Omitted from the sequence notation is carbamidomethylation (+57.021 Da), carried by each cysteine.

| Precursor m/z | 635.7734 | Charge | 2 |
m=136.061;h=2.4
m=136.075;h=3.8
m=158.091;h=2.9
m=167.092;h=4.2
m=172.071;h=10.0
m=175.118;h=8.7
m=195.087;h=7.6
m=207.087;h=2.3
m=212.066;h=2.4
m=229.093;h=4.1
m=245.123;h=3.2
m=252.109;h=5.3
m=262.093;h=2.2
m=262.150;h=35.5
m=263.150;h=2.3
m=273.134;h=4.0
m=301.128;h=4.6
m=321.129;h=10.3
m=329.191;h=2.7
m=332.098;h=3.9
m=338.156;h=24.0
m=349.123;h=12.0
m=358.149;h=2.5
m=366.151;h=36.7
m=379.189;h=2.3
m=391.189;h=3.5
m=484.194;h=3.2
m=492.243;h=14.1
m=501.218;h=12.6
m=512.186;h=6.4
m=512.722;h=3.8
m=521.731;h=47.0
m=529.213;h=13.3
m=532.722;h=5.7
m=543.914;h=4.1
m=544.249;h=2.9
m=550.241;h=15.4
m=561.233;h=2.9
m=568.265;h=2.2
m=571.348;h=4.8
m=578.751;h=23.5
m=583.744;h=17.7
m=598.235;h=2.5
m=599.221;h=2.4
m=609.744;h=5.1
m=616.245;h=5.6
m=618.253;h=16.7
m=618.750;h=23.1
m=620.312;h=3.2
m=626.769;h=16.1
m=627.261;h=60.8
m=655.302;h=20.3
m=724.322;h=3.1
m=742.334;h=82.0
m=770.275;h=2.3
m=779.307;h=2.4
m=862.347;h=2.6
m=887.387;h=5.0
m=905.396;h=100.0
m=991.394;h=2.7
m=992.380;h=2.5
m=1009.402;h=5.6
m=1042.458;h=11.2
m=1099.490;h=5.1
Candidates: {"NGGHYSYTESR": "high"}
Chemical formula: C53H75N17O20 | Calculated mass: 1269.5374 Da | Precursor mass error: -4.1 ppm | Bonds covered: 10 of 10 | Measured neutral mass: 1269.532 Da | Termini: one end was not made by the enzyme | Order taken from the database: none
Peaks accounted for: 136.08 = imm(Y) | 158.09 = y(1)-NH3 | 167.09 = internal-GH-CO | 172.07 = b(2) | 175.12 = y(1) | 195.09 = internal-GH | 212.07 = b(3)-NH3 | 229.09 = b(3) | 245.12 = y(2)-NH3 | 252.11 = internal-GGH | 262.15 = y(2) | 273.13 = internal-HY-CO | 301.13 = internal-HY | 338.16 = a(4) | 349.12 = b(4)-NH3 | 358.15 = internal-GHY | 366.15 = b(4) | 391.19 = y(3) | 492.24 = y(4) | 501.22 = a(5) | 512.19 = b(5)-NH3 | 512.72 = y(8)-H2O 2+ | 521.73 = y(8) 2+ | 529.21 = b(5) | 550.24 = y(9) 2+ | 578.75 = y(10) 2+ | 598.24 = b(6)-H2O | 599.22 = b(6)-NH3 | 616.25 = b(6) | 626.77 = parent-H2O 2+ | 627.26 = parent-NH3 2+ | 655.30 = y(5) | 724.32 = y(6)-H2O | 742.33 = y(6) | 779.31 = b(7) | 862.35 = b(8)-H2O | 887.39 = y(7)-H2O | 905.40 = y(7) | 991.39 = b(9)-H2O | 1009.40 = b(9) | 1042.46 = y(8)

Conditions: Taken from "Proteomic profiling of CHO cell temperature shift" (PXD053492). The sample comes from Cricetulus griseus. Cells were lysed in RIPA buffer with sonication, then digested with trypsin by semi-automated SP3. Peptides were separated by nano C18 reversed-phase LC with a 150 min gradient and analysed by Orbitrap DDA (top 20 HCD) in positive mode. The sample: strain: CHO-K1 (monoclonal antibody producing); material: cells; medium: SFM-II; treatment: temperature shift to 31 °C. Proteolysis: trypsin. Fragmentation: HCD; instrument: Orbitrap Eclipse.